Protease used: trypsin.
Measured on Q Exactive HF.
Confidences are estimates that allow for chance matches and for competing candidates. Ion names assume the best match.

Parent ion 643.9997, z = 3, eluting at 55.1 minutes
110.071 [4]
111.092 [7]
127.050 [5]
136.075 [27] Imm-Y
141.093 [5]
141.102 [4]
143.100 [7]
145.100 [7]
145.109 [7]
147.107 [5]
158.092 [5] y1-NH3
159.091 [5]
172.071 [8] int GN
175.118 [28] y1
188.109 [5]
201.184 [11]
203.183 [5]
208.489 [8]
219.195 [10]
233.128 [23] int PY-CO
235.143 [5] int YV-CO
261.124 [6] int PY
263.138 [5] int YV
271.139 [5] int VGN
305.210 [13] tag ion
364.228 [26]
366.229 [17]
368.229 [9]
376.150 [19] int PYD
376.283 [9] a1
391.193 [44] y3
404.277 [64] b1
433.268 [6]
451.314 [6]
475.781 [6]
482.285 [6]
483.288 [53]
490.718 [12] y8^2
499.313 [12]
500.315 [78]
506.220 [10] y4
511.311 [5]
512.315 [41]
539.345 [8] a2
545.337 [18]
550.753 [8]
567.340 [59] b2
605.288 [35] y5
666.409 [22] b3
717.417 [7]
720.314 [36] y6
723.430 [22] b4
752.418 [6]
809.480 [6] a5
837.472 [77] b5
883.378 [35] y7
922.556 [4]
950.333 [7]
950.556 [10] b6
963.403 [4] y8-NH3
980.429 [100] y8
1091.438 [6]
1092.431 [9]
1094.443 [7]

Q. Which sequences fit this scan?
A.
#1 [iTRAQ8plex]-VYVGNLPYDVDSER (0.99)

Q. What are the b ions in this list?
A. b1, b2, b3, b4, b5 and b6.

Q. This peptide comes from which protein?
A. RRM domain-containing protein (LOC123113146, A0A3B6LSH6), residues 119 to 132 (shared; other genes: 7).

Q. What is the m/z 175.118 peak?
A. It is y1 at m/z 175.118: the last residue (R), charge 1+.